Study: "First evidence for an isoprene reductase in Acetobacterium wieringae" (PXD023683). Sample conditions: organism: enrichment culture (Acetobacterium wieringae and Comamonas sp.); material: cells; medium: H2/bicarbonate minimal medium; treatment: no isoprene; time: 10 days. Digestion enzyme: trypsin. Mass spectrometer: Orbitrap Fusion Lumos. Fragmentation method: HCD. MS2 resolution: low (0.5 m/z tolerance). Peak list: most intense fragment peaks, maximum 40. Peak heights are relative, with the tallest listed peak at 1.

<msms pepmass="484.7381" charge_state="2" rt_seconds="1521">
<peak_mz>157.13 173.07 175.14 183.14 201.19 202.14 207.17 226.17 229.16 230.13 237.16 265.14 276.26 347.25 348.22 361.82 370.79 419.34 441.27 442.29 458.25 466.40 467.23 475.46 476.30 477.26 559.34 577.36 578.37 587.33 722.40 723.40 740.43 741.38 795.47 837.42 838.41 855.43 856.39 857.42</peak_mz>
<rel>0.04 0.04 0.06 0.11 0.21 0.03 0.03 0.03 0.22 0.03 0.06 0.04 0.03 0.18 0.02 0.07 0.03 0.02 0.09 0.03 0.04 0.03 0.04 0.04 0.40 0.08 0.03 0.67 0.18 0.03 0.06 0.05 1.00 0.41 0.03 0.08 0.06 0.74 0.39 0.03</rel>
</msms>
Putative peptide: LDYTEATR
Confidence in the match: confident
Other candidates: none close
Modified residues: none
Monoisotopic mass: 967.4611 Da
Precursor mass error: +0.6 ppm
Matched intensity: 85%
Cleavages seen: 7 of 7
Observed mass: 967.462 Da
Interpreted peaks:
y6: 740.43
y7: 855.43
y5: 577.36
y6 13C: 741.38
y4: 476.30
y7 13C: 856.39
b2: 229.16
a2: 201.19
y5 13C: 578.37
y3: 347.25
y7-H2O: 837.42
y4 13C: 477.26
y1: 175.14
y6-H2O: 722.40
y1-H2O: 157.13
y4-H2O: 458.25
y5-H2O: 559.34
y6++: 370.79
y2: 276.26